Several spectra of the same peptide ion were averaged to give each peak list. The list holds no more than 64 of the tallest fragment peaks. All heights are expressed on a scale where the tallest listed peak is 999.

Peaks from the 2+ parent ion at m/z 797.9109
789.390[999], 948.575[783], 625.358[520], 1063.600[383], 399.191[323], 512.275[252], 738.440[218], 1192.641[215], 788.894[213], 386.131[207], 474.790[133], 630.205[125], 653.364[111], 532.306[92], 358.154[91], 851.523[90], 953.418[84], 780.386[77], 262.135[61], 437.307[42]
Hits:
1) C[Carbamidomethyl]ELEDPLILIHDK (prob. 99%)
Chemical formula: C70H115N17O23S; Monoisotopic mass: 1593.8072 Da; Share of listed intensity explained: 90%; Cleavages seen: 10 of 12
Fragment matches: 262.14 [y2], 399.19 [y3], 512.28 [y4], 625.36 [y5], 738.44 [y6], 851.52 [y7], 948.58 [y8], 474.79 [y8++], 1063.60 [y9], 532.31 [y9++], 1192.64 [y10], 653.36 [y11++], 788.89 [parent-H2O++], 789.39 [parent-NH3++], 358.15 [internal LED], 437.31 [internal PLIL]

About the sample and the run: The sample was obtained from Zea mays. MS2 fragmentation method: CID.